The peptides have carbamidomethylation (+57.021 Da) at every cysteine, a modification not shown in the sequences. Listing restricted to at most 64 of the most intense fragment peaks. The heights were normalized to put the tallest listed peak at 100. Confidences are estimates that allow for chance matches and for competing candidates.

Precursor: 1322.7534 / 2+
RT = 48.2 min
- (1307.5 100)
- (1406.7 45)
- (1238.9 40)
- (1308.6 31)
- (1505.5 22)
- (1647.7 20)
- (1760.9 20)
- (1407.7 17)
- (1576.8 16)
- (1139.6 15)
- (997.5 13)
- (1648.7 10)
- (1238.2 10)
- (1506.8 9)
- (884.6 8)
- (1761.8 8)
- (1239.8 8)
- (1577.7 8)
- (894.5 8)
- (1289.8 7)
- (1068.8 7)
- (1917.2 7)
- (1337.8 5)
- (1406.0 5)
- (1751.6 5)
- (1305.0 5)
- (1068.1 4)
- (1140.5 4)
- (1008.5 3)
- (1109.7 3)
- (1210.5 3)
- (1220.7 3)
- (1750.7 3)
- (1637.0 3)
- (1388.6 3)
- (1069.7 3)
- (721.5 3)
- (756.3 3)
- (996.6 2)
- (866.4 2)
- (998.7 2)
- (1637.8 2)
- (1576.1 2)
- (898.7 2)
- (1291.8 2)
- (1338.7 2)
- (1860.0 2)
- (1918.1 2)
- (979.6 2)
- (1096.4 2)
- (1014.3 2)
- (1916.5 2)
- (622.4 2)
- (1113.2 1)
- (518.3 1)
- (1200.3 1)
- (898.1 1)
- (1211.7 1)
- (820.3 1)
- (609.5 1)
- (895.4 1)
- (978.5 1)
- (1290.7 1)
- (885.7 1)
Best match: KIFEPIGVIAAVVPTTNPTSTTIFK 0.99
Calculated monoisotopic mass: 2643.4887 Da; Mass error: +1.3 ppm; Intensity explained: 83%; Bonds covered: 11 of 24; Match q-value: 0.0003; Observed mass: 2643.492 Da
Marked peaks:
1307.5 y12
1406.7 y13
1238.9 b12
1308.6 y12 M+1
1505.5 y14
1647.7 y16
1760.9 y17
1407.7 y13 M+1
1576.8 y15
1139.6 b11
997.5 b9
1648.7 y16 M+1
884.6 b8
1761.8 y17 M+1
1239.8 b12 M+1
1577.7 y15 M+1
894.5 y8
1289.8 y12-H2O
1917.2 y19
1337.8 b13
1140.5 b11 M+1
1008.5 y9
1109.7 y10
1210.5 y11
1220.7 b12-H2O
1637.0 b16
1388.6 y13-H2O
866.4 b8-H2O
1637.8 b16 M+1
1338.7 b13 M+1
1918.1 y19 M+1
1211.7 y11 M+1
895.4 y8 M+1
885.7 b8 M+1

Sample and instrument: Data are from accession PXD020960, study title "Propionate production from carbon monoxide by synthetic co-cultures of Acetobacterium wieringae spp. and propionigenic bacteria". Organisms in this study: Acetobacterium wieringae and Anaerotignum neopropionicum DSM 3847. Conditions of this sample: strain: Acetobacterium wieringae strain JM + Anaerotignum neopropionicum DSM 3847; material: cell pellet; treatment: carbon monoxide with 20 mM acetate; medium: basal medium with 1 mM formate, 0.1 g/L yeast extract, 20 mM acetate, CO/N2/CO2 (50:30:20) headspace; time: day 4; extract: SDS lysate, in-gel trypsin digest; fraction: gel slice 1. Digested with trypsin. Measured on LTQ Orbitrap (CID). The fragment scans are low resolution (about ±0.5 m/z).